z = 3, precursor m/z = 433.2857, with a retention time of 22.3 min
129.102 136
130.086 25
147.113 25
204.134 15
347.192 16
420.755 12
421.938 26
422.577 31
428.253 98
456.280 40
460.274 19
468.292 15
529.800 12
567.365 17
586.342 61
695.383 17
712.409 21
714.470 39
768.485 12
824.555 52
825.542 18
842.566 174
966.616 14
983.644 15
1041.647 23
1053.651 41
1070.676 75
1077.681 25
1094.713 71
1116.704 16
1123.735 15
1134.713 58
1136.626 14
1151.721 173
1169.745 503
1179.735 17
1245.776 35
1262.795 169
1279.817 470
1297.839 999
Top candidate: KVLDRRVVKGK
Match probability: 0.99
PTMs: none
Formula: C57H108N20O14
Mass error: -0.1 ppm
Matched intensity: 62%
Bond coverage: 7 of 10
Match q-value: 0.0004
Source protein: Chromobox protein homolog 1 (CBX1, P83916)
Residues whose order the peaks leave open: L3-D4
Ion assignments: precursor 1297.839 | y10 1169.745 | y7 842.566 | y1-H2O 129.102 | y9 1070.676 | b9 1094.713 | b10-NH3 1134.713 | y9-NH3 1053.651 | b4 456.280 | y1 147.113 | y1-NH3 130.086 | b9-NH3 1077.681 | y7-NH3 825.542 | b10-H2O++ 567.365 | y2 204.134 | b8 966.616 | b6 768.485

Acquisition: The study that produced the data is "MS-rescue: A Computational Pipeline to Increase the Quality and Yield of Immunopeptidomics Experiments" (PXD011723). Sample from Homo sapiens. A protease was not used on the sample before the peptides were measured. Mass spectrometer: Orbitrap Fusion Lumos.